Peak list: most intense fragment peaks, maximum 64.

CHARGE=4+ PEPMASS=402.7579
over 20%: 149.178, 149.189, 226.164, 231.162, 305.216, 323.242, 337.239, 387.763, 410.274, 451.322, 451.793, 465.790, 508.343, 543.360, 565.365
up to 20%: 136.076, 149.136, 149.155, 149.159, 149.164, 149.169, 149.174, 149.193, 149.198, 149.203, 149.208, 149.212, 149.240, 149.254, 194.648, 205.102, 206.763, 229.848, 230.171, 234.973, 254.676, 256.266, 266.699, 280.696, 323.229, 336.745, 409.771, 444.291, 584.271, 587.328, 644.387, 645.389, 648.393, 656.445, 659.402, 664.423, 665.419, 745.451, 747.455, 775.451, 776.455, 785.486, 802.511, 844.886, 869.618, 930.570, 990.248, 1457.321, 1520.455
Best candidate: [+304.2071]-RVIEQLGGK[+304.2071], probability 99%
Modified residues: a TMTpro tag on the N-terminus and a TMTpro tag on K9; Mass error: +0.6 ppm; Explained intensity: 41%; Bond coverage: 8 of 8; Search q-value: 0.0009; Source protein: V-type proton ATPase subunit H (Atp6v1h, Q8BVE3); Residues: 426-434; Taxon: Mus musculus
Assignments:
451.32 → y1
226.16 → y1++
508.34 → y2
254.68 → y2++
565.37 → y3
231.16 → b1++
280.70 → b2++
337.24 → b3++
802.51 → b4
930.57 → b5
465.79 → b5++
543.36 → b2-NH3
656.45 → b3-NH3
785.49 → b4-NH3
305.22 → whole tag

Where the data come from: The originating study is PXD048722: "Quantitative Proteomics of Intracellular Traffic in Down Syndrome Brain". The sample is from Mus musculus. The sample: strain: Ts65Dn x B6C3F1 offspring; material: cerebral cortex synaptic fraction; extract: Triton-insoluble synaptic fraction. The digesting enzyme was trypsin. Note that the instrument was Orbitrap Fusion.